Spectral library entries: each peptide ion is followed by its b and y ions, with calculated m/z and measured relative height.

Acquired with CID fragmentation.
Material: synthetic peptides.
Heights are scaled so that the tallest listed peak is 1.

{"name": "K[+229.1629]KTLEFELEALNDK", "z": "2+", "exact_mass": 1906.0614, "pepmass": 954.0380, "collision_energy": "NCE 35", "mz": [376.183, 401.719, 466.240, 486.360, 489.267, 539.774, 553.326, 560.304, 587.408, 604.296, 609.868, 674.390, 689.346, 700.492, 709.908, 711.362, 766.450, 775.409, 802.430, 823.472, 829.534, 880.985, 931.473, 1078.542, 1105.646, 1207.584, 1320.668, 1418.809, 1531.893, 1549.811], "int": [0.170, 0.070, 0.020, 0.020, 0.120, 0.010, 0.010, 0.030, 0.730, 0.030, 0.030, 0.030, 0.080, 1.000, 0.030, 0.030, 0.100, 0.040, 0.040, 0.070, 0.070, 0.100, 0.250, 0.040, 0.020, 0.380, 0.170, 0.070, 0.080, 0.020], "label": ["y3", "y7^2+", "y8^2+", "b2", "y4", "y9^2+", "b7^2+", "y5", "b3", "y10^2+", "b8^2+", "b9^2+", "y6", "b4", "b10^2+", "y12^2+", "b11^2+", "y13^2+", "y7", "b12^2+", "b5", "b13^2+", "y8", "y9", "b7", "y10", "y11", "b10", "b11", "y13"]}

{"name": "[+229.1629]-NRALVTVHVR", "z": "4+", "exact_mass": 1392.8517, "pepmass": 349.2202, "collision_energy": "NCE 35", "mz": [175.119, 206.127, 250.661, 255.661, 274.187, 275.176, 286.179, 298.855, 306.185, 342.721, 344.213, 355.719, 374.231, 392.256, 407.254, 411.246, 412.261, 442.779, 447.780, 492.314, 510.315, 560.843, 611.362], "int": [0.190, 0.650, 0.060, 0.070, 0.710, 0.090, 0.020, 0.020, 0.040, 0.310, 0.140, 0.030, 0.120, 0.380, 0.020, 0.660, 0.230, 0.910, 0.030, 1.000, 0.080, 0.040, 0.030], "label": ["y1", "y3^2+", "b2^2+", "y4^2+", "y2", "y7^3+", "b3^2+", "y8^3+", "y5^2+", "b4^2+", "b1", "y6^2+", "b8^3+", "b5^2+", "b9^3+", "y3", "y7^2+", "b6^2+", "y8^2+", "b7^2+", "y4", "b8^2+", "y5"]}

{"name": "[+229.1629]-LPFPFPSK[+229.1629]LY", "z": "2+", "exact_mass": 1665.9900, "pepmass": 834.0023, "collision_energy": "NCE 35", "mz": [343.254, 418.758, 440.307, 492.292, 540.818, 587.375, 614.352, 652.423, 662.879, 686.923, 739.455, 743.465, 836.508, 983.576, 1080.629, 1227.698, 1324.750], "int": [0.520, 0.070, 0.030, 0.010, 0.130, 0.220, 0.030, 0.020, 0.140, 0.150, 0.030, 0.290, 0.090, 0.030, 0.430, 0.040, 1.000], "label": ["b1", "y5^2+", "b2", "y6^2+", "y7^2+", "b3", "y8^2+", "y3", "y9^2+", "b8^2+", "y4", "b9^2+", "y5", "y6", "y7", "y8", "y9"]}